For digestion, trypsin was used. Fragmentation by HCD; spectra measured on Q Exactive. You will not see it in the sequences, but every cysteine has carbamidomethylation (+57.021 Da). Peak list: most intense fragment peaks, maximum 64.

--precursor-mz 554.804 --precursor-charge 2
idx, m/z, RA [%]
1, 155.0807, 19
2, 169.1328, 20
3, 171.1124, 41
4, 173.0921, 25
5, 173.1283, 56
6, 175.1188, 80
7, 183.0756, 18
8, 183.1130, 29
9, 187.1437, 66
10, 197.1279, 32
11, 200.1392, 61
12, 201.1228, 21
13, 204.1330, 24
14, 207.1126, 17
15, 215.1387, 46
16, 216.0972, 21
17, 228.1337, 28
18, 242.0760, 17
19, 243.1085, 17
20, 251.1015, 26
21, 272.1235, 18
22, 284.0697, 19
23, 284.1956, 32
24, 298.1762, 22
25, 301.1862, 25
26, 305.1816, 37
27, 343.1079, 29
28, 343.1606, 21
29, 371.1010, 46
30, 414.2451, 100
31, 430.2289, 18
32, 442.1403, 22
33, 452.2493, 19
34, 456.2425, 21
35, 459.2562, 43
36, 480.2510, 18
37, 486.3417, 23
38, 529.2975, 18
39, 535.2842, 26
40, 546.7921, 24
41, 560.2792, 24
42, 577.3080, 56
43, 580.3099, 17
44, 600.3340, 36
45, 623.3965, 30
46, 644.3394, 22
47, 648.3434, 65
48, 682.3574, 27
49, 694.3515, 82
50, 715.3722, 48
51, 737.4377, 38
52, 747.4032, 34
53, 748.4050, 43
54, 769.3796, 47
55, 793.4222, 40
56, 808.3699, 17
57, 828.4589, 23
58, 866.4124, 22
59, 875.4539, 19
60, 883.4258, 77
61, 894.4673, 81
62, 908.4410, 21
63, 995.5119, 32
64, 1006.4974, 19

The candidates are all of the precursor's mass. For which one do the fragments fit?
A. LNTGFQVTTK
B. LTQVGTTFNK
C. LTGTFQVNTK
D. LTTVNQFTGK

D, sequence LTTVNQFTGK. Counting the matched b and y ions gives 2 for A, 4 for B, 5 for C and 10 for D.

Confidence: 0.99
Assignments: 187.1437 is a2, 197.1279 is b2-H2O, 204.1330 is y2, 215.1387 is b2, 298.1762 is b3-H2O, 305.1816 is y3, 452.2493 is y4, 529.2975 is b5, 580.3099 is y5, 694.3515 is y6, 793.4222 is y7, 894.4673 is y8, 995.5119 is y9